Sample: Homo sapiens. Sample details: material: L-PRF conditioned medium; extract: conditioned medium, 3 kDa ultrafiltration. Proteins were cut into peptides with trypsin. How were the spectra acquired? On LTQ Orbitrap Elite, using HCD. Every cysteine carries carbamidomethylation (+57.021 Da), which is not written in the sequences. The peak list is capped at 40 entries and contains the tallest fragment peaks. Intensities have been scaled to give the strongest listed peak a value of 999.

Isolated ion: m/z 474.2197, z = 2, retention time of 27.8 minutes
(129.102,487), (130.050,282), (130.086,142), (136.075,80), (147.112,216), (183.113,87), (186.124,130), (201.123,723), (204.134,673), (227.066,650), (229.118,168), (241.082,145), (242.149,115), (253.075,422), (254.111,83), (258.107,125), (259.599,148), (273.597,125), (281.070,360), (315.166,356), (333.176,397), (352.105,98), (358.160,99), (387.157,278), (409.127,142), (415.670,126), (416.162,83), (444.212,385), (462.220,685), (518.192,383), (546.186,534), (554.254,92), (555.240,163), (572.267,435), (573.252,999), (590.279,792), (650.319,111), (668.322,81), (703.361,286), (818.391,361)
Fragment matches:
m/z 147.112: y1
m/z 204.134: y2
m/z 333.176: y3
m/z 462.220: y4
m/z 590.279: y5
m/z 703.361: y6
m/z 818.391: y7
m/z 130.050: b1
m/z 358.160: b3
m/z 129.102: y1-H2O
m/z 130.086: y1-NH3
m/z 186.124: y2-H2O
m/z 315.166: y3-H2O
m/z 444.212: y4-H2O
m/z 572.267: y5-H2O
m/z 573.252: y5-NH3
m/z 227.066: b2-H2O
m/z 201.123: internal DL-CO
m/z 229.118: internal DL
m/z 242.149: internal LQ
m/z 258.107: internal QE
Proposed sequence: [Acetyl]-SDLQEEGK
Est. probability: 99%
Modifications: acetylation on the N-terminus | Molecular formula: C38H62N10O18 | Theoretical neutral mass: 946.4244 Da | Precursor error: +0.5 ppm | Backbone bonds with an ion: 7 of 7 | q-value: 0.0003 | Protein match: Beta-parvin (PARVB, Q9HBI1)